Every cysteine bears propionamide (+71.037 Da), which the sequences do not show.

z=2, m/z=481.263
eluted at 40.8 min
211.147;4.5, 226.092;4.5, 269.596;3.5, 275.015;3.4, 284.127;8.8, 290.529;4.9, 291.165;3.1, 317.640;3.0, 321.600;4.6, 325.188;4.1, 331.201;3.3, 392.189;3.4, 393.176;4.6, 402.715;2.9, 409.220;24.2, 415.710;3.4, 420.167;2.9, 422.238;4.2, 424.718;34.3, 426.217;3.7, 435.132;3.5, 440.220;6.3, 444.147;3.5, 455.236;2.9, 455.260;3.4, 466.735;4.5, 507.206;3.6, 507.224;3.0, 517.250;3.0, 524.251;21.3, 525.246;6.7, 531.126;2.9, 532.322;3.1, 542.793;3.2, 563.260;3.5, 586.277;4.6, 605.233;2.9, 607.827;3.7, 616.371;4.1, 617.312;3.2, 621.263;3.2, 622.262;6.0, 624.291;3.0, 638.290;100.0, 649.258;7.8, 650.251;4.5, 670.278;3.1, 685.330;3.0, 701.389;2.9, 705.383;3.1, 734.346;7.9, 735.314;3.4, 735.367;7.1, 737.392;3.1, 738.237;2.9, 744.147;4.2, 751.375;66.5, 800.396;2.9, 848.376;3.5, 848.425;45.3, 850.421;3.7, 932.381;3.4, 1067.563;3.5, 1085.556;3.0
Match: LPINDFSR
Reliability: 99%
Intensity explained: 61%
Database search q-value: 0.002
Source protein: Malate dehydrogenase, cytoplasmic (MDH1, P40925)
Position in protein: 303-310
Observed mass: 960.511 Da
Peptide ends: one end was not made by the enzyme
Fragment assignments:
ion	m/z
b2	211.147
int PIN	325.188
y3	409.220
y7-18^2	415.710
y7^2	424.718
y4-17	507.224
y4	524.251
y5-17	621.263
y5	638.290
y6-17	734.346
y6	751.375
y7	848.425

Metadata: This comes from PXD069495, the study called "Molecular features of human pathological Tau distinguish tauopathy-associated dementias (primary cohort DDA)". The sample originates from Homo sapiens. The sample: material: cerebral cortex; clinical group: Alzheimer disease; extract: sarkosyl-insoluble fraction. Protease for the digest: trypsin. The instrument used was timsTOF Pro.